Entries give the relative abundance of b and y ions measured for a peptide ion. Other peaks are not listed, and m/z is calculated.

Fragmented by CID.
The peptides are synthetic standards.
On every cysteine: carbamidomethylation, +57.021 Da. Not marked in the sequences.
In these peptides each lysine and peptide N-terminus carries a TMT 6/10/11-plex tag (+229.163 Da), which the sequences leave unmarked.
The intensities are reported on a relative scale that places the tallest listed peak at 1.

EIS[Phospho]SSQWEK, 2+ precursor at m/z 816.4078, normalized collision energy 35
359.213, 0.29 b1
376.276, 1.00 y1
453.748, 0.02 y5^2+
472.297, 0.20 b2
505.318, 0.15 y2
637.305, 0.01 y8^2+
639.295, 0.02 b3
691.398, 0.27 y3
726.327, 0.04 b4
906.488, 0.15 y5
941.418, 0.07 b6
993.520, 0.53 y6
1127.497, 0.10 b7
1160.519, 0.14 y7
1256.540, 0.17 b8
1273.603, 0.05 y8

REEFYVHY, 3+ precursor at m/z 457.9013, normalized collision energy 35
182.081, 0.08 y1
319.140, 0.06 y2
322.682, 0.05 b3^2+
396.216, 0.02 b4^2+
418.208, 0.01 y3
477.748, 0.20 b5^2+
527.282, 1.00 b6^2+
581.272, 0.10 y4
595.811, 0.41 b7^2+
728.340, 0.01 y5
954.488, 0.02 b5
1053.557, 0.04 b6

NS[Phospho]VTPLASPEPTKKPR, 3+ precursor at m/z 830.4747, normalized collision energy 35
272.172, 0.03 y2
315.218, 0.01 y3^2+
344.213, 0.10 b1
493.847, 0.03 y4^2+
511.211, 0.07 b2
544.371, 0.01 y5^2+
592.898, 0.63 y6^2+
610.280, 0.01 b3
629.430, 0.05 y3
657.419, 0.03 y7^2+
705.945, 0.32 y8^2+
711.328, 0.04 b4
749.461, 0.37 y9^2+
784.980, 0.19 y10^2+
808.380, 0.35 b5
841.522, 0.02 y11^2+
890.048, 1.00 y12^2+
921.464, 0.04 b6
930.997, 0.01 b13^2+
940.572, 0.69 y13^2+
986.688, 0.02 y4
990.106, 1.00 y14^2+
992.502, 0.06 b7
1073.605, 0.05 y15^2+
1079.534, 0.01 b8
1087.735, 0.04 y5
1109.626, 0.14 b14^2+
1158.153, 0.07 b15^2+
1176.586, 0.01 b9
1184.788, 0.10 y6
1305.629, 0.06 b10
1313.831, 0.01 y7
1410.883, 0.08 y8
1497.915, 0.03 y9
1503.729, 0.04 b12
1568.952, 0.01 y10

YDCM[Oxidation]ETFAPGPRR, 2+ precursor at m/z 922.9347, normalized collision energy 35
393.234, 0.06 b1
428.273, 0.02 y3
451.254, 0.04 y8^2+
508.260, 1.00 b2
582.347, 0.19 y5
653.384, 0.06 y6
668.291, 0.04 b3
669.308, 0.74 y11^2+
726.822, 0.06 y12^2+
800.453, 0.06 y7
815.327, 0.36 b4
835.879, 0.42 b12^2+
901.500, 0.36 y8
944.369, 0.13 b5
1030.543, 0.06 y9
1177.578, 0.04 y10
1192.485, 0.04 b7
1263.522, 0.19 b8
1337.609, 0.49 y11
1670.750, 0.40 b12

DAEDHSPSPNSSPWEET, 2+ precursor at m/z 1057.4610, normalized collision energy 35
345.197, 0.10 b1
416.234, 0.04 b2
545.277, 0.13 b3
640.291, 0.04 b10^2+
660.304, 0.40 b4
661.283, 0.45 y5
727.323, 0.03 b12^2+
727.813, 0.03 y13^2+
748.315, 0.06 y6
775.850, 0.02 b13^2+
797.363, 0.36 b5
835.347, 0.02 y7
868.889, 0.11 b14^2+
884.395, 0.57 b6
885.366, 0.15 y16^2+
933.411, 0.54 b15^2+
949.390, 0.01 y8
981.448, 0.04 b7
997.932, 1.00 b16^2+
1046.443, 0.17 y9
1068.479, 0.10 b8
1133.475, 0.01 y10
1230.527, 0.28 y11
1279.575, 0.11 b10
1317.559, 0.15 y12
1366.607, 0.05 b11
1453.639, 0.21 b12
1454.618, 0.19 y13
1569.645, 0.03 y14
1769.725, 0.05 y16

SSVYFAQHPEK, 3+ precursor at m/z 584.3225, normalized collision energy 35
301.689, 0.09 y3^2+
370.219, 0.13 y4^2+
376.276, 0.15 y1
434.248, 0.01 y5^2+
469.766, 0.02 y6^2+
503.303, 0.03 b3
505.318, 0.08 y2
543.301, 0.02 y7^2+
602.371, 1.00 y3
624.832, 0.02 y8^2+
666.366, 0.11 b4
674.367, 0.01 y9^2+
688.346, 0.02 b10^2+
717.883, 0.02 y10^2+
739.430, 0.06 y4
813.434, 0.10 b5
884.472, 0.10 b6
1012.530, 0.37 b7
1149.589, 0.03 b8

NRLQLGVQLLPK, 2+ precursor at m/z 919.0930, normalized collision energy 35
376.276, 0.14 y1
456.285, 0.02 b6^2+
473.328, 1.00 y2
500.314, 0.03 b2
505.819, 0.02 b7^2+
569.848, 0.17 b8^2+
586.413, 0.12 y3
613.398, 0.04 b3
626.390, 0.15 b9^2+
669.440, 0.02 y10^2+
682.932, 0.16 b10^2+
699.497, 0.06 y4
731.459, 0.03 b11^2+
741.457, 0.05 b4
747.490, 0.02 y11^2+
827.555, 0.07 y5
854.541, 0.07 b5
911.562, 0.11 b6
983.645, 0.06 y7
1010.631, 0.09 b7
1096.729, 0.04 y8
1138.689, 0.10 b8
1224.788, 0.05 y9
1251.773, 0.20 b9
1337.872, 0.15 y10
1364.858, 0.97 b10
1461.910, 0.02 b11
1493.973, 0.01 y11

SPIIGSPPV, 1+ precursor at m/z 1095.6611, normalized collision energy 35
312.192, 0.02 y3
317.202, 0.02 b1
527.339, 0.11 b3
640.423, 0.22 b4
697.445, 0.21 b5
779.466, 0.10 y8
784.477, 1.00 b6
881.529, 0.02 b7

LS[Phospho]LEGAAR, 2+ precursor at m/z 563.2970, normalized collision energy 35
175.119, 0.21 y1
246.156, 0.07 y2
317.193, 0.05 y3
343.254, 0.29 b1
374.215, 0.98 y4
392.173, 0.06 y7^2+
503.257, 0.36 y5
510.253, 0.26 b2
616.341, 1.00 y6
623.337, 0.08 b3
752.379, 0.45 b4
783.340, 0.20 y7
809.401, 0.09 b5
880.438, 0.16 b6
951.475, 0.23 b7

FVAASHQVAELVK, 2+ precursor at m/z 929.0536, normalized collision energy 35
376.276, 1.00 y1
377.239, 0.50 b1
475.344, 0.30 y2
476.307, 0.40 b2
485.769, 0.20 b7^2+
547.344, 0.60 b3
588.428, 0.30 y3
618.381, 0.50 b4
635.343, 0.30 b10^2+
691.404, 0.10 y11^2+
705.413, 0.40 b5
717.471, 0.30 y4
740.938, 0.20 y12^2+
788.508, 0.50 y5
842.472, 0.40 b6
887.576, 0.80 y6
970.531, 0.40 b7
1015.635, 0.30 y7
1069.599, 0.30 b8
1140.636, 0.20 b9
1152.694, 0.40 y8
1239.726, 0.40 y9
1269.679, 0.40 b10
1310.763, 0.40 y10
1381.800, 0.40 y11
1382.763, 0.50 b11
1480.869, 0.40 y12
1481.831, 0.50 b12

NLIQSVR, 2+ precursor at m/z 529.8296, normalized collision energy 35
175.119, 0.50 y1
274.187, 0.09 y2
344.213, 0.62 b1
361.219, 0.12 y3
457.297, 0.73 b2
489.278, 0.25 y4
570.381, 1.00 b3
602.362, 0.41 y5
698.440, 0.79 b4
715.446, 0.46 y6
785.472, 0.74 b5
884.540, 0.45 b6